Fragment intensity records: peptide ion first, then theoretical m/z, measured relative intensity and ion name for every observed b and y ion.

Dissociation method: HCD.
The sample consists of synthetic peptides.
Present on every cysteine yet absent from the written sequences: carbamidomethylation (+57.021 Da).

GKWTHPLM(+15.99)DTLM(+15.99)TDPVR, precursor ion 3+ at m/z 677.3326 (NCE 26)
175.119   28 "y1"
186.124   47 "b2"
367.679   8 "y6++"
371.240   100 "y3"
410.727   9 "b7++"
424.221   20 "y7++"
473.251   10 "b4"
486.267   11 "y4"
541.758   20 "b9++"
587.315   70 "y5"
592.282   37 "b10++"
605.776   21 "y10++"
610.310   77 "b5"
648.824   50 "b11++"
710.844   95 "y12++"
722.342   29 "b12++"
734.350   93 "y6"
772.865   11 "b13++"
779.374   21 "y13++"
820.446   8 "b7"
829.897   24 "y14++"
830.379   51 "b14++"
847.434   33 "y7"
878.905   52 "b15++"
922.937   80 "y15++"
948.482   9 "y8"
1063.509   11 "y9"
1210.544   8 "y10"

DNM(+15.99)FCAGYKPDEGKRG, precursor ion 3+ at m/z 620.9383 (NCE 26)
230.077   25 "b2"
377.113   36 "b3"
379.693   27 "y7++"
417.257   4 "y4"
443.741   15 "y8++"
524.181   4 "b4"
525.272   6 "y9++"
546.299   8 "y5"
553.783   36 "y10++"
589.302   56 "y11++"
661.326   6 "y6"
669.317   95 "y12++"
742.851   100 "y13++"
758.379   42 "y7"
816.369   46 "y14++"
886.474   4 "y8"

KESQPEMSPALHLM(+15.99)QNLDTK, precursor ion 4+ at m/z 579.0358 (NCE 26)
147.113   6 "y1"
248.160   19 "y2"
285.648   7 "b5++"
350.169   12 "b6++"
415.689   2 "b7++"
459.205   6 "b8++"
466.247   24 "y12+++"
473.235   50 "b4"
495.257   12 "y13+++"
558.279   7 "y9++"
570.288   16 "b5"
575.276   20 "b15+++"
614.303   17 "y16+++"
614.821   3 "y10++"
650.340   9 "y11++"
698.866   100 "y12++"
742.382   65 "y13++"
807.903   71 "y14++"
830.371   11 "b7"
872.424   4 "y15++"
917.403   4 "b8"
920.950   2 "y16++"
978.492   3 "y8"